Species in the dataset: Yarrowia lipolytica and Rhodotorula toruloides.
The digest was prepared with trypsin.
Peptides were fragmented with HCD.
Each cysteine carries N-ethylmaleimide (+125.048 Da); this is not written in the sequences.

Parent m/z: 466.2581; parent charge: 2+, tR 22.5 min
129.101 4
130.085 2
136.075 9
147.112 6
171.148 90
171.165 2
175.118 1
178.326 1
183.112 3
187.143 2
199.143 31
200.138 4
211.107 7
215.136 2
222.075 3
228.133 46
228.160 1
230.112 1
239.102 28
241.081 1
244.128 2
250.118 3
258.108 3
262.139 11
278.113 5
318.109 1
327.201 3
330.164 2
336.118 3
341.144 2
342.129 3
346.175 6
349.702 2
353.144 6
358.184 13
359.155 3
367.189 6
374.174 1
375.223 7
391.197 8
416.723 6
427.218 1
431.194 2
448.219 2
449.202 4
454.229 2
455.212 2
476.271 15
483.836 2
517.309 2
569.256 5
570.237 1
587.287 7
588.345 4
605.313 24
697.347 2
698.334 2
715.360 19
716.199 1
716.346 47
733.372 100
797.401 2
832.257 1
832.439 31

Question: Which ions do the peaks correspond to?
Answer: 147.11 -> y1, 262.14 -> y2, 375.22 -> y3, 476.27 -> y4, 605.31 -> y5, 733.37 -> y6, 367.19 -> y6 2+, 832.44 -> y7, 416.72 -> y7 2+, 199.14 -> b2, 327.20 -> b3, 129.10 -> y1-H2O, 130.09 -> y1-NH3, 244.13 -> y2-H2O, 715.36 -> y6-H2O, 716.35 -> y6-NH3, 358.18 -> y6-H2O 2+, 171.15 -> a2, 187.14 -> internal TL-CO, 200.14 -> internal VQ-CO, 215.14 -> internal TL, 228.13 -> internal VQ, 230.11 -> internal QE-CO, 258.11 -> internal QE, 330.16 -> internal TLD, 341.14 -> internal QET-H2O, 359.16 -> internal QET

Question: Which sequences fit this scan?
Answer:
1. VVQETLDK (high, 99%)

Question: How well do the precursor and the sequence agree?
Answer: Against the calculated m/z of 466.2584, the error is -0.6 ppm.

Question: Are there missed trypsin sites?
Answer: No site was missed.